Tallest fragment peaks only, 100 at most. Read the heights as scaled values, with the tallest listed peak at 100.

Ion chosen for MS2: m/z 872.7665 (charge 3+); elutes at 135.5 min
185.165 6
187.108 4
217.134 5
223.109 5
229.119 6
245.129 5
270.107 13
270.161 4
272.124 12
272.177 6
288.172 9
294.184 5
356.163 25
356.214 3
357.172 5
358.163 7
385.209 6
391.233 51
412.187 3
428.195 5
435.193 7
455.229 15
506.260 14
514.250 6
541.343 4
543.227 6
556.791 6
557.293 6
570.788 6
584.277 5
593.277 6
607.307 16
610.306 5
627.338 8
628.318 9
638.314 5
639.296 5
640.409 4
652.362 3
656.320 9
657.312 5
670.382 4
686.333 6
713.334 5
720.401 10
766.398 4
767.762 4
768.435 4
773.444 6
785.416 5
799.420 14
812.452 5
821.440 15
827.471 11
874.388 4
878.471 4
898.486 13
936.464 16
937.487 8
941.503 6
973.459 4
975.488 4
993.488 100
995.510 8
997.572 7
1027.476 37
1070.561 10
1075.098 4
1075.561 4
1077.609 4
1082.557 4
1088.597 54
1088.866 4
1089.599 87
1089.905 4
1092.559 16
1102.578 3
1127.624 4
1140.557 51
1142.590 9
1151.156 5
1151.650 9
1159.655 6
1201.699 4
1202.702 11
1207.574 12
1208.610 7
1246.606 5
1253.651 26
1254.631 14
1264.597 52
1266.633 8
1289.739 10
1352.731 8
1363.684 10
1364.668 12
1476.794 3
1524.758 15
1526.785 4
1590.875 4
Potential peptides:
#1 C[Pyro-carbamidomethyl]IVVEEGKEILVGDVGDTITDPFK	40%
Labelled peaks: 217.134 is internal-PF-CO, 229.119 is internal-VE, 245.129 is internal-PF, 272.124 is internal-VGD, 294.184 is y2, 356.163 is b3, 358.163 is internal-VEE, 385.209 is internal-LVGD, 391.233 is y3, 455.229 is b4, 506.260 is y4, 514.250 is b9++, 570.788 is b10++, 584.277 is b5, 607.307 is y5, 627.338 is b11++, 720.401 is y6, 821.440 is y7, 936.464 is y8, 975.488 is y9-H2O, 993.488 is y9, 1027.476 is b9, 1092.559 is y10, 1140.557 is b10, 1207.574 is y11, 1246.606 is y12-H2O, 1253.651 is b11, 1264.597 is y12, 1352.731 is b12, 1363.684 is y13, 1524.758 is b14

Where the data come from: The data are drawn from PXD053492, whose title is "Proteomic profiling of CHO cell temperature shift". The sample derives from Cricetulus griseus. The sample: strain: CHO-K1 (monoclonal antibody producing); material: cells; medium: SFM-II; treatment: 37 °C (no shift). The sample was digested using trypsin. Fragmentation by HCD; spectra measured on Orbitrap Eclipse.